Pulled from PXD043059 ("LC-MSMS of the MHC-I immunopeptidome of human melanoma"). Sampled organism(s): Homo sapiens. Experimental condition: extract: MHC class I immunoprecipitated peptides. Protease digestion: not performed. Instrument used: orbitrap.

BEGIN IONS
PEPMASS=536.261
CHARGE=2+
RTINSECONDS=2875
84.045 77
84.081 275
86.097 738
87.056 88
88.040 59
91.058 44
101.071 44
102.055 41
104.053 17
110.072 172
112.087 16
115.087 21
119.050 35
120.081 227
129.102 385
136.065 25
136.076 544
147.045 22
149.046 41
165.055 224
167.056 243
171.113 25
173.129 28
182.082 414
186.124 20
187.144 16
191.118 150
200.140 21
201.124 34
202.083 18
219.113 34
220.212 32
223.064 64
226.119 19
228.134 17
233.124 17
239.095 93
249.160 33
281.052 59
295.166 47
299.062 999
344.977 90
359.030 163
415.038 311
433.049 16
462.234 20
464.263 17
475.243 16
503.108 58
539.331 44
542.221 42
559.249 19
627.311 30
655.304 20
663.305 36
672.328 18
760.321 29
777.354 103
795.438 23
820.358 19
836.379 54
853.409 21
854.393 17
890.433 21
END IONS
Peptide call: AFKDNSNLY
Confidence in the match: 0.99
Elemental formula: C48H70N12O16
Bond coverage: 5 of 8
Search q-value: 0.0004
Protein match: cAMP-dependent protein kinase catalytic subunit beta (PRKACB, P22694)
Organism: Homo sapiens
Marked peaks: y1 = 182.082, y2 = 295.166, y7 = 853.409, b2 = 219.113, b4 = 462.234, b6 = 663.305, b7 = 777.354, b8 = 890.433, y7-NH3 = 836.379, b5-NH3 = 559.249, b7-NH3 = 760.321, a2 = 191.118, imm. K-NH3 = 84.081, imm. L/I = 86.097, imm. N = 87.056, imm. D = 88.040, imm. F = 120.081, imm. Y = 136.076